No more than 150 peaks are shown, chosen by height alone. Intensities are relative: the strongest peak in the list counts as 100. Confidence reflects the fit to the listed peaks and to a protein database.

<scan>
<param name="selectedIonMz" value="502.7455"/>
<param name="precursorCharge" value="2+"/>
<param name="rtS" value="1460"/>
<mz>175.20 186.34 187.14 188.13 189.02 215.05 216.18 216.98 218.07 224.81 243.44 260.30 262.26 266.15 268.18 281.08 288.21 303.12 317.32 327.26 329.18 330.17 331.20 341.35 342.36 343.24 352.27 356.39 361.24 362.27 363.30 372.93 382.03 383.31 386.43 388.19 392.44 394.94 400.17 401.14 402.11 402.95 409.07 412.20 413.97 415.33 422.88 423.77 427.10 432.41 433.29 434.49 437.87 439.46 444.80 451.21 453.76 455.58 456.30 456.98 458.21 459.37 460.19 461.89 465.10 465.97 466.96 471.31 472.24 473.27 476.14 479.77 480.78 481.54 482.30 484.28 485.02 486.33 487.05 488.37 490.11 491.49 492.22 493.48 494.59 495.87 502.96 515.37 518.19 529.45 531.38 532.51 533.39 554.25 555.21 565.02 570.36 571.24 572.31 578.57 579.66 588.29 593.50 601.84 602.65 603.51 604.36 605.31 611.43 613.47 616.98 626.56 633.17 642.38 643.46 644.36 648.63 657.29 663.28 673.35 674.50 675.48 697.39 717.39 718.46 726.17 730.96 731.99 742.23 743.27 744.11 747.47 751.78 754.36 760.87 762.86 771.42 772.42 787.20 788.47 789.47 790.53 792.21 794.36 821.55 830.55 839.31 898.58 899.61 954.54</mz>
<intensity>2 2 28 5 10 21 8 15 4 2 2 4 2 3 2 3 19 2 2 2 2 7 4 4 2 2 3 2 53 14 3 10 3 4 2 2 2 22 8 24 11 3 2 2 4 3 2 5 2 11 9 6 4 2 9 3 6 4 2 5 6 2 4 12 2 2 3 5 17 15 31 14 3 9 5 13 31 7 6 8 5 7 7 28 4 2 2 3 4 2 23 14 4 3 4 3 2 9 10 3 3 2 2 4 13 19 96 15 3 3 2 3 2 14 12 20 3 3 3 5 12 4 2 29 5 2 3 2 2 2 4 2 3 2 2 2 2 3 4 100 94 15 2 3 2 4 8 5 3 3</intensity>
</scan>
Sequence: SEAIQDWR
Confidence: very strong
Lower-ranked matches: -
Mods: none
Monoisotopic mass: 1003.4723 Da
Matched intensity: 36%
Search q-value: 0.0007
Species: Trypanosoma brucei
Peak identities:
- y1+ +R, 175.20
- y2+ +W, 361.24
- y3+ +D, 476.14
- y4+ +Q, 604.36
- y5+ +I, 717.39
- y6+ +A, 788.47
- y6++, 394.94
- b2+ +SE, 216.98
- b3+ +A, 288.21
- b4+ +I, 401.14
- b6+ +QD, 644.36
- y3-H2O+, 458.21
- y6-NH3+, 771.42
- b4-H2O+, 383.31
- a2+, 189.02
- y2+ M+1, 362.27
- y3-H2O+ M+1, 459.37
- y4+ M+1, 605.31
- y5+ M+1, 718.46

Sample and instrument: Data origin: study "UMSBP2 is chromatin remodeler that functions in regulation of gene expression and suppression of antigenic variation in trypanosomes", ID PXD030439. The sample comes from Trypanosoma brucei. Sample details: material: cell lysate; treatment: affinity pull-down with TbUMSBP2 bait; extract: high-salt eluate, SDS-PAGE gel band, tryptic digest. The protease used was trypsin. The peptide ions were fragmented by CID; the mass spectrometer was LTQ Orbitrap. Expect fragment mass errors of up to 0.5 m/z.